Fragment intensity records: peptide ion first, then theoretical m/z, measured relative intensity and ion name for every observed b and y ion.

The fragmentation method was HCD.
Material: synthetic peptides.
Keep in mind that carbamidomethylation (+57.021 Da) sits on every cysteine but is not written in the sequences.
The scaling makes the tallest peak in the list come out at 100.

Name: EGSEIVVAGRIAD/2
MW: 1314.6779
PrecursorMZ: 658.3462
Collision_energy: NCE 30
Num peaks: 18
134.04 1 y1
187.07 19 b2
205.08 3 y2
274.10 8 b3
403.15 22 b4
474.27 3 y4
499.77 2 b10(2+)
516.23 15 b5
531.29 38 y5
602.33 71 y6
615.30 10 b6
701.39 82 y7
714.37 4 b7
800.46 100 y8
913.55 25 y9
998.53 5 b10
1042.59 4 y10
1182.65 2 b12

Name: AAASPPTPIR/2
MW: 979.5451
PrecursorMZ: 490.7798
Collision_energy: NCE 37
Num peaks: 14
143.08 64 b2
175.12 13 y1
214.12 29 b3
288.20 1 y2
292.18 19 y5(2+)
301.15 7 b4
340.71 73 y6(2+)
385.26 22 y3
486.30 12 y4
583.36 97 y5
680.41 100 y6
767.44 23 y7
838.48 17 y8
909.52 1 y9

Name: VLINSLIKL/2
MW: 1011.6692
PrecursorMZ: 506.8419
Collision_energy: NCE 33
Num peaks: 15
132.10 4 y1
213.16 77 b2
260.20 51 y2
326.24 3 b3
373.28 18 y3
400.77 2 y7(2+)
440.29 1 b4
457.31 1 y8(2+)
486.36 6 y4
527.32 5 b5
573.40 19 y5
640.40 4 b6
687.44 52 y6
800.52 100 y7
913.61 29 y8

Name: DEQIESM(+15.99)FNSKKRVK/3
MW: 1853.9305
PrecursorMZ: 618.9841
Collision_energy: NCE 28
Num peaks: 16
147.11 1 y1
245.08 37 b2
373.14 44 b3
402.28 2 y3
486.22 7 b4
503.81 3 y8(2+)
530.38 2 y4
577.33 6 y9(2+)
615.26 2 b5
620.85 43 y10(2+)
685.37 100 y11(2+)
741.91 91 y12(2+)
745.50 2 y6
805.94 47 y13(2+)
859.55 1 y7
1006.62 1 y8

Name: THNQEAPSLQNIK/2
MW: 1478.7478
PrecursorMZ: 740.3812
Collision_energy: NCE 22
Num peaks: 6
239.11 100 b2
610.26 33 b5
681.30 67 b6
799.47 100 y7
870.50 33 y8
1241.65 100 y11

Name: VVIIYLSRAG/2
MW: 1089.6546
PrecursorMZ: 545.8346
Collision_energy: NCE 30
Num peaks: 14
147.08 2 y2
199.14 72 b2
303.18 4 y3
312.23 41 b3
333.68 2 y6(2+)
390.21 17 y4
425.31 7 b4
503.29 29 y5
588.38 2 b5
666.36 100 y6
779.44 64 y7
892.53 59 y8
944.59 2 b8
991.59 4 y9

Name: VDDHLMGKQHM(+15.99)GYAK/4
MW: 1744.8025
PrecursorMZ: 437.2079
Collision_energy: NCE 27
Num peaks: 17
147.11 5 y1
215.10 3 b2
218.15 2 y2
361.67 1 y6(2+)
427.21 1 y11(3+)
438.23 6 y4
472.90 13 y12(3+)
511.24 14 y13(3+)
518.26 6 y9(2+)
549.59 100 y14(3+)
580.27 1 b5
583.78 14 y10(2+)
585.27 2 y5
640.32 9 y11(2+)
683.31 2 b12(2+)
708.85 2 y12(2+)
722.33 2 y6

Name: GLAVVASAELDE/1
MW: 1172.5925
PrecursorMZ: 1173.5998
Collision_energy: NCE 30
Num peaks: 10
171.11 13 b2
242.15 52 b3
341.22 100 b4
376.17 12 y3
440.29 38 b5
511.32 31 b6
669.39 18 b8
734.32 11 y7
798.44 31 b9
911.52 10 b10

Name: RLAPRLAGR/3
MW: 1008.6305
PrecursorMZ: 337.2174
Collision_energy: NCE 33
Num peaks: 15
175.12 56 y1
232.14 22 y2
270.19 22 b2
286.68 2 y5(2+)
297.70 25 b5(2+)
303.18 75 y3
335.21 16 y6(2+)
341.23 81 b3
354.24 3 b6(2+)
370.73 43 y7(2+)
389.76 5 b7(2+)
416.26 63 y4
418.27 16 b8(2+)
427.27 100 y8(2+)
438.28 16 b4

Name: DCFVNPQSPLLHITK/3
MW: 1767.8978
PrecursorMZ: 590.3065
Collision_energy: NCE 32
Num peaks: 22
147.11 10 y1
248.16 19 y2
276.06 95 b2
361.24 11 y3
411.27 23 y7(2+)
423.13 46 b3
454.78 6 y8(2+)
498.30 27 y4
518.81 1 y9(2+)
522.20 19 b4
567.34 100 y10(2+)
611.39 20 y5
624.36 24 y11(2+)
636.24 21 b5
673.89 5 y12(2+)
724.47 8 y6
747.43 5 y13(2+)
821.52 88 y7
908.56 80 y8
1036.61 9 y9
1133.67 40 y10
1247.71 7 y11

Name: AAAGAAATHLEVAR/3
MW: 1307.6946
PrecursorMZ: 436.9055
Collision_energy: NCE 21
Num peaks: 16
143.08 26 b2
214.12 5 b3
271.14 4 b4
342.18 3 b5
362.71 1 y6(2+)
413.23 6 y7(2+)
448.75 6 y8(2+)
474.27 2 y4
484.27 17 y9(2+)
519.79 13 y10(2+)
548.30 54 y11(2+)
583.82 100 y12(2+)
587.35 2 y5
619.34 8 y13(2+)
724.41 2 y6
825.46 2 y7